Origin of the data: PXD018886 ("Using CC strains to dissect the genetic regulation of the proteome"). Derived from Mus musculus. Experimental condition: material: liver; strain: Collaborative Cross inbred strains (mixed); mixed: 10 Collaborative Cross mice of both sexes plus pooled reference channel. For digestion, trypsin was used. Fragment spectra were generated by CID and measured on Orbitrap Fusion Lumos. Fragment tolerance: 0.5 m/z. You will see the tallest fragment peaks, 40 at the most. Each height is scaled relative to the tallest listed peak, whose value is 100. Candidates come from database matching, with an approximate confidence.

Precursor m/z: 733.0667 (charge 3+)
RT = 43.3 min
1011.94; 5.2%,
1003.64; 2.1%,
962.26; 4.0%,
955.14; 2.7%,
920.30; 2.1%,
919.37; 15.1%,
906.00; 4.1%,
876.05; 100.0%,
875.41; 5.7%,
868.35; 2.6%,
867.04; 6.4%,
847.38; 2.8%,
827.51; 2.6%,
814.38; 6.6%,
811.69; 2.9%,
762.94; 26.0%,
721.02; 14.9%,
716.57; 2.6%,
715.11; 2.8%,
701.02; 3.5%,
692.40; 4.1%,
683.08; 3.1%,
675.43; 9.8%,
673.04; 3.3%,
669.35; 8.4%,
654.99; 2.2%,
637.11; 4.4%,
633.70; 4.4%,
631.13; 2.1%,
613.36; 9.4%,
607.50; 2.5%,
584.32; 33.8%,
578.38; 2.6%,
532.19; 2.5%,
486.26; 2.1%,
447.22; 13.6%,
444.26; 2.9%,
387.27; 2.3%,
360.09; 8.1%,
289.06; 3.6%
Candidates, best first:
* [+42.0106]-MDASPEPQQK[+229.1629]GGTLVLVR, probability 0.99
Monoisotopic mass: 2196.1775 Da; Mass error: +0.3 ppm; Source protein: Sulfate anion transporter 1 (Slc26a1, P58735); Protein positions: 1-18; Precursor neutral mass: 2196.178 Da; Order not shown by the fragments: P7-K10, G12-L14, L16-R18
Assigned peaks:
* 289.06 = b2
* 360.09 = b3
* 387.27 = y3
* 447.22 = b4
* 486.26 = y4
* 584.32 = y14^3
* 613.36 = y15^3
* 675.43 = y17^3
* 692.40 = b10^2
* 721.02 = b11^2
* 762.94 = y12^2
* 814.38 = y8
* 827.51 = y13^2
* 876.05 = y14^2
* 906.00 = b15^2
* 919.37 = y15^2
* 955.14 = y16^2